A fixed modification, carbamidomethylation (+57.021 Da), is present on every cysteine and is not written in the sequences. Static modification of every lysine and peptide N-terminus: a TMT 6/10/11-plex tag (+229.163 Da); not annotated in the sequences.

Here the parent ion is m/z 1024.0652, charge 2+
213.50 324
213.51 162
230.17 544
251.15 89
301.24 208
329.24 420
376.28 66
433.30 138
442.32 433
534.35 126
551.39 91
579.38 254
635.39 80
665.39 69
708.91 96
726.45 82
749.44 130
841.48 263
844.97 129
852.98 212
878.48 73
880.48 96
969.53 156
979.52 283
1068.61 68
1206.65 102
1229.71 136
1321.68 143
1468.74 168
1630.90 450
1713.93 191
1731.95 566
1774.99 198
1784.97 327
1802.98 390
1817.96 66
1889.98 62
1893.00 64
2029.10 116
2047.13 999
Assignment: VLHFDQVTENTTGK (confident, 99%)
Calculated monoisotopic mass: 2046.1151 Da; Error: +0.3 ppm; Share of listed intensity explained: 56%; Cleavages seen: 13 of 13; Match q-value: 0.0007; Organism: Homo sapiens
Matched peaks: 230.17 [intact tag]; 301.24 [a1]; 329.24 [b1]; 376.28 [y1]; 433.30 [y2]; 442.32 [b2]; 534.35 [y3]; 551.39 [a3]; 579.38 [b3]; 635.39 [y4]; 726.45 [b4]; 749.44 [y5]; 841.48 [b5]; 878.48 [y6]; 969.53 [b6]; 979.52 [y7]; 1068.61 [b7]; 1206.65 [y9]; 1321.68 [y10]; 1468.74 [y11]; 2047.13 [p]

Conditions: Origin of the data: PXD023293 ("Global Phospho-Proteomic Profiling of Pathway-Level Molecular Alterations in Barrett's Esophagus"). This one is from Homo sapiens. Recorded for this sample: material: esophageal biopsy; multiplexed: Barrett's esophagus, paired adjacent normal and non-Barrett's control biopsies. Cleavage enzyme: trypsin. Recorded on Q Exactive HF-X. The peak lists were processed by MaxQuant, which moves fragments of known charge to their 1+ m/z.